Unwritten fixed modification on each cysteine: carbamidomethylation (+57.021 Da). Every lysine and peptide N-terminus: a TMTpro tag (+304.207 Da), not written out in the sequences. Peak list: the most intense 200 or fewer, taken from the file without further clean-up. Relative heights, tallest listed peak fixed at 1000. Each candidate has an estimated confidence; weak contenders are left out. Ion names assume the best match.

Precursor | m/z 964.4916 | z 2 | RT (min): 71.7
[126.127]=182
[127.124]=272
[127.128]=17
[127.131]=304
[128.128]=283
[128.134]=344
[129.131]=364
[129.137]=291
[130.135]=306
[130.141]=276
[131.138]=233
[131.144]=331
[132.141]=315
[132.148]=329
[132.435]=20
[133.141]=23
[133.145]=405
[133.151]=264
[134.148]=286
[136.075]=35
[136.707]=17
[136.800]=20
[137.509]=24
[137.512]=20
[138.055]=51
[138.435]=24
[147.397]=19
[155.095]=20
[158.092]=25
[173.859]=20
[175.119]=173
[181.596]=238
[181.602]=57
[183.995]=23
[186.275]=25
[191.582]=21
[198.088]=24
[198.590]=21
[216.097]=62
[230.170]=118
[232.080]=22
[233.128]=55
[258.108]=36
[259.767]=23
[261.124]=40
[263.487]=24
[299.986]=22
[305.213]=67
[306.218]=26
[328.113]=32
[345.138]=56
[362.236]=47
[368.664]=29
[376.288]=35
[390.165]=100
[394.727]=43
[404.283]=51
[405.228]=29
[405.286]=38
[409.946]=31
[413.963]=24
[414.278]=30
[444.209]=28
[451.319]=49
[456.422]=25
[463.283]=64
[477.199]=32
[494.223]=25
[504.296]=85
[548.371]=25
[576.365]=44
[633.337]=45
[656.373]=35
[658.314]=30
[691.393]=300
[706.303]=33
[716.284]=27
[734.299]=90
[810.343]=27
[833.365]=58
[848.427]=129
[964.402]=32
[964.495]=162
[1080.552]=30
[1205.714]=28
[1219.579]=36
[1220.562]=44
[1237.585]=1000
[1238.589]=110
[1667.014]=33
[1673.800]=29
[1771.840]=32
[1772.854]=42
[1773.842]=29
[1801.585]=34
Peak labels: 1237.585: y(10) | 133.145: reporter ion | 129.131: reporter ion | 128.134: reporter ion | 131.144: reporter ion | 132.148: reporter ion | 132.141: reporter ion | 130.135: reporter ion | 127.131: reporter ion | 691.393: b(4) | 129.137: reporter ion | 134.148: reporter ion | 128.128: reporter ion | 130.141: reporter ion | 127.124: reporter ion | 133.151: reporter ion | 131.138: reporter ion | 126.127: reporter ion | 175.119: y(1) | 964.495: p(2+) | 848.427: y(7) | 1238.589: y(10) M+1 | 390.165: int. PYE | 734.299: int. PYESQE | 504.296: y(4) | 305.213: intact tag | 463.283: b(2) | 216.097: int. SQ | 345.138: int. ESQ | 233.128: int. PY-CO | 362.236: b(1) | 633.337: y(5) | 1220.562: y(10)-NH3 | 576.365: b(3) | 261.124: int. PY | 258.108: int. QE | 1219.579: y(10)-H2O | 136.075: imm. Y | 477.199: int. PYES | 1080.552: b(7) | 405.228: y(3) | 444.209: int. SQEV | 306.218: intact tag M+1 | 548.371: a(3) | 158.092: y(1)-NH3 | 198.088: int. SQ-H2O | 133.141: reporter ion | 127.128: reporter ion
Peptide call: GTLDPYESQEVMVR - confident, 99%
Molecular formula: C77[13C]7H135N19[15N]2O28S | Monoisotopic mass: 1926.9682 Da | Backbone bonds with an ion: 9 of 13 | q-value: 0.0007 | Protein: Platelet-activating factor acetylhydrolase 2, cytoplasmic (Pafah2, Q8VDG7) | Organism: Mus musculus | Precursor neutral mass: 1926.969 Da

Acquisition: Biological source: Mus musculus. The sample: material: liver; mixed channels: liver from 8 mouse strains (129S1/SvImJ, A/J, C57BL/6J, CAST/EiJ, NOD/ShiLtJ, NZO/HlLtJ, PWK/PhJ, WSB/EiJ). The digest was prepared with trypsin. MS/MS on Orbitrap Eclipse, fragmentation by HCD.